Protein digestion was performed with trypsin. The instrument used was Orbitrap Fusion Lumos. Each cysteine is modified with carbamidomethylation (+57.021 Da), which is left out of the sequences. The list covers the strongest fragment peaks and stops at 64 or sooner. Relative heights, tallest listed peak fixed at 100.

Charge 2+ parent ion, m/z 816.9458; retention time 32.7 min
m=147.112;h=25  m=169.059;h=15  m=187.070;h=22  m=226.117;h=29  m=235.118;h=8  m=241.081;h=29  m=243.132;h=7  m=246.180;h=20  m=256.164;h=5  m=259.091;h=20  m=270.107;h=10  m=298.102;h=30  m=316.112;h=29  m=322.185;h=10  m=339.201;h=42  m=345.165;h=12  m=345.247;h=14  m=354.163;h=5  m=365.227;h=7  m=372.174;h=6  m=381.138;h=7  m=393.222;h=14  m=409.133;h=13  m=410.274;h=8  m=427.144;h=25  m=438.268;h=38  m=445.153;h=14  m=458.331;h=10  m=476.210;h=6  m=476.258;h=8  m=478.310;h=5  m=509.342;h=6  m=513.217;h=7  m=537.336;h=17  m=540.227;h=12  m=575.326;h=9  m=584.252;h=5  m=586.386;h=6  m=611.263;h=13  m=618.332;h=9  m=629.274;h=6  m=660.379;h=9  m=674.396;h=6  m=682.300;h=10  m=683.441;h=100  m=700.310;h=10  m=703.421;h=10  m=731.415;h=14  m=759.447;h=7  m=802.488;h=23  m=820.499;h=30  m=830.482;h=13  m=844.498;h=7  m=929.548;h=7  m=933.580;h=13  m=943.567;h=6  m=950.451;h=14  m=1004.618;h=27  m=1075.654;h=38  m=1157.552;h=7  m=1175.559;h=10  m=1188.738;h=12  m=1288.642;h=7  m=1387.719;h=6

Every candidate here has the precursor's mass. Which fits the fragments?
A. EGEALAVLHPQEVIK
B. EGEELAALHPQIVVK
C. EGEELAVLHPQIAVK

EGEELAALHPQIVVK, labeled B. In terms of matched b and y ions, the counts are 3 for A, 20 for B and 10 for C.

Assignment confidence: very strong, 99%
Ions assigned: 147.112 -> y1 | 169.059 -> b2-H2O | 187.070 -> b2 | 226.117 -> int PQ | 235.118 -> int HP | 241.081 -> int EE-H2O | 243.132 -> int EL | 246.180 -> y2 | 256.164 -> int LAA | 259.091 -> int EE | 298.102 -> b3-H2O | 316.112 -> b3 | 322.185 -> int ALH | 339.201 -> int PQI | 345.247 -> y3 | 354.163 -> int EEL-H2O | 372.174 -> int EEL | 393.222 -> int AALH | 427.144 -> b4-H2O | 438.268 -> int PQIV | 445.153 -> b4 | 458.331 -> y4 | 476.258 -> int LHPQ | 537.336 -> int PQIVV | 540.227 -> b5-H2O | 586.386 -> y5 | 611.263 -> b6-H2O | 629.274 -> b6 | 682.300 -> b7-H2O | 683.441 -> y6 | 700.310 -> b7 | 820.499 -> y7 | 933.580 -> y8 | 950.451 -> b9 | 1004.618 -> y9 | 1075.654 -> y10 | 1157.552 -> b11-H2O | 1175.559 -> b11 | 1188.738 -> y11 | 1288.642 -> b12 | 1387.719 -> b13